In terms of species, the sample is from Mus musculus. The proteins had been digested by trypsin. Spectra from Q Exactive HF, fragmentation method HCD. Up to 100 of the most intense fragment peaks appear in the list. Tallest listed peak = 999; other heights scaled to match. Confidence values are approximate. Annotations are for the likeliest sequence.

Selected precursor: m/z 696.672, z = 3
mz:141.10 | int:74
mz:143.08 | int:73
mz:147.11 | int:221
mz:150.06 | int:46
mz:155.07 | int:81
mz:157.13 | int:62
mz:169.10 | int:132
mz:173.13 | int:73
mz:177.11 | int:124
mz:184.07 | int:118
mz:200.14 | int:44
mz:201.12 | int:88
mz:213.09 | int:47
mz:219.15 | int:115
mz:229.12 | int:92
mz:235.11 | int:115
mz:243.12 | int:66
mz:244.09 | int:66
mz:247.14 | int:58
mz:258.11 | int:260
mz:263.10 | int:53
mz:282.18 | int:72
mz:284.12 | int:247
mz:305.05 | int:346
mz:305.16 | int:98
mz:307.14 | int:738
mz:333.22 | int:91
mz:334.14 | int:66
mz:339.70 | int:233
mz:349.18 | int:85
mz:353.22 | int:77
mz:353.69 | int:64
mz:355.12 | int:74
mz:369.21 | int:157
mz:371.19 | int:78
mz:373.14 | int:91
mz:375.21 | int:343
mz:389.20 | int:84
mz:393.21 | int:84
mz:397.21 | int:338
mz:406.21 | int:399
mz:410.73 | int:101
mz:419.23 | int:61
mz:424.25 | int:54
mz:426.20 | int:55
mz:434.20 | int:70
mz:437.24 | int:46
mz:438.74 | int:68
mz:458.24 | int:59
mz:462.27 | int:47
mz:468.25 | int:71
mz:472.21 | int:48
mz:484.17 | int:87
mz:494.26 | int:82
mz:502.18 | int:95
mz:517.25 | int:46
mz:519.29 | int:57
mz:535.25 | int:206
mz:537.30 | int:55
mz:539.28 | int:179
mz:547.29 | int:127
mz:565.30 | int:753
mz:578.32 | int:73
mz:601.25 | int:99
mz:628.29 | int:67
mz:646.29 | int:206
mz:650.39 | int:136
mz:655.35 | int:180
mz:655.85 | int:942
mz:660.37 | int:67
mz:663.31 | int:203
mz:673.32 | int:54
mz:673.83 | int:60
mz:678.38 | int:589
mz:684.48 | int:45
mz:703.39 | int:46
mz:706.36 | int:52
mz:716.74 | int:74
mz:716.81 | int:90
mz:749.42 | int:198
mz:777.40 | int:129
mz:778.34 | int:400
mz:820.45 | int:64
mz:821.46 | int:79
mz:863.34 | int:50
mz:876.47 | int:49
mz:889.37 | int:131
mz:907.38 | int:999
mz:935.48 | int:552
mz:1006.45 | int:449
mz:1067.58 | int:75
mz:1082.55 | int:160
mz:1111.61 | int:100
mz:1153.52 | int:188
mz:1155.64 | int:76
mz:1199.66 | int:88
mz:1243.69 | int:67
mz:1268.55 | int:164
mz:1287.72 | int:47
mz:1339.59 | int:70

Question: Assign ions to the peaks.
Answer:
  147.11 y1 +K
  307.14 y2 +C[+57.0215]
  406.21 y3 +V
  535.25 y4 +E
  663.31 y5 +Q
  778.34 y6 +D
  907.38 y7 +E
  1006.45 y8 +V
  1153.52 y9 +F
  1268.55 y10 +D
  1339.59 y11 +A
  169.10 b2 +PA
  284.12 b3 +D
  397.21 b4 +L
  494.26 b5 +P
  565.30 b6 +A
  678.38 b7 +I
  749.42 b8 +A
  820.45 b9 +A
  935.48 b10 +D
  1082.55 b11 +F
  517.25 y4-H2O
  646.29 y5-NH3
  889.37 y7-H2O
  547.29 b6-H2O
  660.37 b7-H2O
  141.10 a2
  369.21 a4
  537.30 a6
  650.39 a7
  143.08 int. AA
  201.12 int. DL-CO
  219.15 int. FV-CO
  229.12 int. DL
  235.11 int. DF-CO
  244.09 int. DQ
  247.14 int. FV
  258.11 int. QE
  263.10 int. DF
  282.18 int. LPA
  334.14 int. ADF
  353.22 int. PAIA
  355.12 int. EDQ-H2O
  371.19 int. IAAD
  373.14 int. EDQ
  424.25 int. PAIAA
  472.21 int. VEDQ
  502.18 int. EDQE
  539.28 int. PAIAAD

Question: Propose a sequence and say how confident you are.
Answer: PADLPAIAADFVEDQEVC[+57.0215]K
How sure: secure, 99%
Alternatives: -

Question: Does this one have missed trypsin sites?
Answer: Count: 0.

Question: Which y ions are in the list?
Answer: y1, y2, y3, y4, y5, y6, y7, y8, y9, y10 and y11.

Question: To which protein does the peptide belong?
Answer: Albumin (Alb, P07724), residues 323 to 341.